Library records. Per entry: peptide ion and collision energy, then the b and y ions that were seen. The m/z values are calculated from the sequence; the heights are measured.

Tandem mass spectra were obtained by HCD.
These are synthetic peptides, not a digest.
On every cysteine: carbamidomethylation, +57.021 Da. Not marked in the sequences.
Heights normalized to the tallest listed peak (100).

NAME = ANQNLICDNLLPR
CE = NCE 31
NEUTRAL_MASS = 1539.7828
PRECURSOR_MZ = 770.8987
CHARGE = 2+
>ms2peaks
175.119 = 6 y_1; 186.087 = 9 b_2; 272.172 = 63 y_2; 314.146 = 8 b_3; 385.256 = 16 y_3; 428.189 = 9 b_4; 498.340 = 5 y_4; 500.766 = 1 y_8^2; 541.273 = 19 b_5; 612.383 = 20 y_5
654.357 = 3 b_6; 678.359 = 1 y_11^2; 727.410 = 16 y_6; 887.440 = 100 y_7; 1000.524 = 89 y_8; 1043.458 = 1 b_9; 1113.609 = 31 y_9; 1156.542 = 2 b_10; 1227.651 = 33 y_10; 1355.710 = 3 y_11
END

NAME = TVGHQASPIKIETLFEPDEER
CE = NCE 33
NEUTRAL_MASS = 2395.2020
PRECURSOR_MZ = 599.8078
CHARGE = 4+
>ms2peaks
175.119 = 17 y_1; 201.123 = 10 b_2; 258.145 = 2 b_3; 304.162 = 12 y_2; 323.146 = 58 y_5^2; 395.204 = 4 b_4; 433.204 = 20 y_3; 510.285 = 2 b_10^2; 523.262 = 6 b_5; 548.231 = 18 y_4
566.827 = 7 b_11^2; 594.299 = 10 b_6; 625.323 = 4 y_16^3; 631.349 = 9 b_12^2; 645.284 = 100 y_5; 681.331 = 19 b_7; 681.872 = 12 b_13^2; 738.414 = 13 b_14^2; 876.470 = 7 b_16^2; 891.468 = 15 b_9
921.395 = 7 y_7
END

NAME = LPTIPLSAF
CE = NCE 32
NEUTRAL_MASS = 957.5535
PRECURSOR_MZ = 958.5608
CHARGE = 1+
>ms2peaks
166.086 = 11 y_1; 211.144 = 50 b_2; 237.123 = 4 y_2; 312.192 = 80 b_3; 324.155 = 12 y_3; 425.276 = 20 b_4; 437.239 = 5 y_4; 522.329 = 7 b_5; 534.292 = 100 y_5; 635.413 = 5 b_6
647.376 = 7 y_6; 722.445 = 2 b_7; 793.482 = 2 b_8; 845.477 = 3 y_8
END

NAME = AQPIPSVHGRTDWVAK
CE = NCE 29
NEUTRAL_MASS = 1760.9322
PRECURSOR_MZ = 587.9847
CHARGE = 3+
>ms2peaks
147.113 = 5 y_1; 200.103 = 26 b_2; 218.150 = 6 y_2; 297.156 = 1 b_3; 317.218 = 1 y_3; 503.298 = 5 y_4; 535.281 = 2 y_9^2; 584.815 = 2 y_10^2; 618.325 = 1 y_5; 628.331 = 2 y_11^2
676.857 = 100 y_12^2; 719.372 = 1 y_6; 733.399 = 5 y_13^2; 772.902 = 1 b_14^2; 781.926 = 70 y_14^2; 932.495 = 2 y_8; 1069.554 = 3 y_9; 1352.707 = 6 y_12
END

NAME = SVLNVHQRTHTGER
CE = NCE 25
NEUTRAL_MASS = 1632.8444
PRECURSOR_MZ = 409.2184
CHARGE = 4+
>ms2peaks
175.119 = 1 y_1; 187.108 = 6 b_2; 231.619 = 1 y_4^2; 300.148 = 1 y_5^2; 300.192 = 1 b_3; 350.672 = 1 y_6^2; 361.183 = 1 y_3; 374.523 = 3 y_9^3; 407.546 = 4 y_10^3; 425.230 = 1 b_11^3
428.723 = 1 y_7^2; 445.561 = 11 y_11^3; 462.231 = 1 y_4; 483.255 = 100 y_12^3; 487.252 = 1 b_13^3; 492.752 = 6 y_8^2; 516.278 = 5 y_13^3; 561.282 = 14 y_9^2; 599.290 = 1 y_5; 610.816 = 9 y_10^2
667.837 = 8 y_11^2; 700.337 = 1 y_6; 724.379 = 1 y_12^2
END

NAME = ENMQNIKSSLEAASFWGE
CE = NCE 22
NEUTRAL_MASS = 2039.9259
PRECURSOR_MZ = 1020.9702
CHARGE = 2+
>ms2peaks
375.133 = 3 b_3; 391.161 = 100 y_3; 503.192 = 7 b_4; 538.230 = 38 y_4; 617.235 = 7 b_5; 625.262 = 63 y_5; 673.324 = 3 b_12^2; 696.299 = 36 y_6; 708.843 = 11 b_13^2; 730.319 = 30 b_6
752.359 = 18 b_14^2; 767.336 = 33 y_7; 825.893 = 27 b_15^2; 833.907 = 3 y_15^2; 858.414 = 8 b_7; 896.378 = 24 y_8; 899.427 = 10 y_16^2; 918.933 = 87 b_16^2; 945.446 = 3 b_8; 947.444 = 57 b_17^2
1009.463 = 4 y_9; 1032.478 = 7 b_9; 1096.495 = 3 y_10; 1145.562 = 17 b_10; 1183.527 = 11 y_11; 1274.604 = 27 b_11; 1311.622 = 28 y_12; 1345.642 = 22 b_12; 1416.679 = 46 b_13; 1424.706 = 4 y_13
1503.711 = 16 b_14; 1538.749 = 3 y_14; 1650.779 = 18 b_15
END

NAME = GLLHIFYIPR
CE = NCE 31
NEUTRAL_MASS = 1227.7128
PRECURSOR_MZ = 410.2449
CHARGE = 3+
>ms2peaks
136.589 = 5 y_2^2; 171.113 = 10 b_2; 175.119 = 42 y_1; 272.172 = 100 y_2; 385.256 = 26 y_3; 421.256 = 14 b_4; 473.269 = 16 y_7^2; 529.811 = 2 y_8^2; 534.340 = 14 b_5; 548.319 = 40 y_4
681.408 = 14 b_6; 695.388 = 65 y_5; 808.472 = 74 y_6; 844.472 = 9 b_7
END

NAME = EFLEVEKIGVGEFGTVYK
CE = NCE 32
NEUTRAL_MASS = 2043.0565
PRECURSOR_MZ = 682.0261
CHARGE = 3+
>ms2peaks
147.113 = 25 y_1; 277.118 = 53 b_2; 310.176 = 46 y_2; 357.695 = 3 y_6^2; 390.202 = 7 b_3; 409.245 = 9 y_3; 510.292 = 9 y_4; 519.245 = 7 b_4; 567.314 = 33 y_5; 618.313 = 5 b_5
649.361 = 38 y_12^2; 713.882 = 21 y_13^2; 714.382 = 59 y_6; 739.382 = 4 b_13^2; 747.356 = 7 b_6; 763.417 = 33 y_14^2; 827.938 = 35 y_15^2; 843.425 = 12 y_7; 875.451 = 3 b_7; 884.480 = 26 y_16^2
900.446 = 89 y_8; 988.535 = 5 b_8; 999.515 = 17 y_9; 1045.556 = 3 b_9; 1056.536 = 100 y_10; 1169.620 = 39 y_11; 1297.715 = 12 y_12; 1426.758 = 5 y_13
END

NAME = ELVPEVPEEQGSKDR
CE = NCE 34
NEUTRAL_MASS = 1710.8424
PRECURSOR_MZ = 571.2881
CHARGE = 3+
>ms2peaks
175.119 = 14 y_1; 243.134 = 60 b_2; 253.140 = 1 y_4^2; 281.651 = 1 y_5^2; 290.146 = 3 y_2; 342.202 = 2 b_3; 345.680 = 1 y_6^2; 410.201 = 3 y_7^2; 418.241 = 2 y_3; 474.723 = 4 y_8^2
505.273 = 3 y_4; 523.249 = 81 y_9^2; 562.294 = 16 y_5; 572.783 = 25 y_10^2; 637.305 = 4 y_11^2; 685.831 = 15 y_12^2; 690.353 = 12 y_6; 735.365 = 2 y_13^2; 819.396 = 17 y_7; 948.438 = 10 y_8
1045.491 = 100 y_9; 1144.559 = 10 y_10; 1273.602 = 4 y_11
END

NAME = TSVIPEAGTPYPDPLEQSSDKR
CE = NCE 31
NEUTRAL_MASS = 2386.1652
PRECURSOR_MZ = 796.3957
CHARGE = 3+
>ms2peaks
175.119 = 18 y_1; 189.087 = 2 b_2; 288.155 = 11 b_3; 303.214 = 78 y_2; 401.239 = 5 b_4; 505.273 = 5 y_4; 530.275 = 26 y_9^2; 592.305 = 13 y_5; 636.315 = 43 y_11^2; 717.847 = 5 y_12^2
720.363 = 17 y_6; 766.373 = 22 y_13^2; 849.406 = 15 y_7; 962.490 = 4 y_8; 1059.543 = 100 y_9; 1174.570 = 5 y_10; 1271.623 = 60 y_11; 1434.686 = 4 y_12; 1531.739 = 11 y_13
END

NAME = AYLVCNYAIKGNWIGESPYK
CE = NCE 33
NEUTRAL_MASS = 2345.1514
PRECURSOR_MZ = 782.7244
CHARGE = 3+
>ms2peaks
147.113 = 8 y_1; 235.108 = 100 b_2; 310.176 = 7 y_2; 348.192 = 48 b_3; 407.229 = 36 y_3; 447.260 = 4 b_4; 494.261 = 28 y_4; 623.304 = 5 y_5; 639.828 = 10 y_11^2; 680.325 = 42 y_6
696.370 = 4 y_12^2; 721.334 = 5 b_6; 731.888 = 5 y_13^2; 777.382 = 1 b_13^2; 793.409 = 18 y_7; 813.420 = 7 y_14^2; 862.435 = 2 b_15^2; 870.441 = 9 y_15^2; 950.457 = 28 y_16^2; 979.488 = 8 y_8
999.991 = 17 y_17^2; 1056.533 = 11 y_18^2; 1068.518 = 1 b_9; 1093.531 = 5 y_9; 1150.553 = 32 y_10; 1278.648 = 22 y_11; 1391.732 = 8 y_12; 1462.769 = 8 y_13; 1625.832 = 2 y_14
END

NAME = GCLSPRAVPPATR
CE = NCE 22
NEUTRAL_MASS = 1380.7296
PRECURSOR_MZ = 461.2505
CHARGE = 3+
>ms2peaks
175.119 = 1 y_1; 218.059 = 22 b_2; 222.632 = 1 y_4^2; 271.158 = 26 y_5^2; 276.167 = 1 y_2; 331.143 = 4 b_3; 336.168 = 1 b_6^2; 347.204 = 1 y_3; 371.687 = 3 b_7^2; 418.175 = 1 b_4
421.221 = 7 b_8^2; 444.257 = 12 y_4; 469.747 = 11 b_9^2; 482.788 = 12 y_9^2; 526.304 = 50 y_10^2; 541.309 = 30 y_5; 582.846 = 100 y_11^2; 742.366 = 3 b_7; 841.435 = 9 b_8; 938.488 = 1 b_9
END

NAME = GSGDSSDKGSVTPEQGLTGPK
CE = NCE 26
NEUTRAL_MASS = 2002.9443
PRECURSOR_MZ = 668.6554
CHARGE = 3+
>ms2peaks
145.061 = 5 b_2; 147.113 = 1 y_1; 244.166 = 1 y_2; 301.187 = 3 y_3; 317.109 = 5 b_4; 350.703 = 1 y_7^2; 402.235 = 3 y_4; 404.141 = 2 b_5; 439.678 = 1 b_10^2; 463.751 = 100 y_9^2
489.212 = 2 b_11^2; 491.173 = 1 b_6; 514.275 = 21 y_10^2; 515.319 = 1 y_5; 539.736 = 14 b_12^2; 572.340 = 12 y_6; 588.262 = 1 b_13^2; 606.200 = 1 b_7; 699.883 = 1 y_14^2; 700.399 = 15 y_7
716.813 = 1 b_15^2; 734.295 = 3 b_8; 745.324 = 1 b_16^2; 757.396 = 1 y_15^2; 791.317 = 1 b_9; 800.912 = 4 y_16^2; 829.441 = 8 y_8; 844.429 = 11 y_17^2; 878.349 = 8 b_10; 901.942 = 4 y_18^2
926.494 = 77 y_9; 930.453 = 14 y_19^2; 977.417 = 18 b_11; 1027.542 = 9 y_10; 1078.465 = 24 b_12; 1126.610 = 1 y_11; 1270.664 = 1 y_13; 1304.560 = 1 b_14
END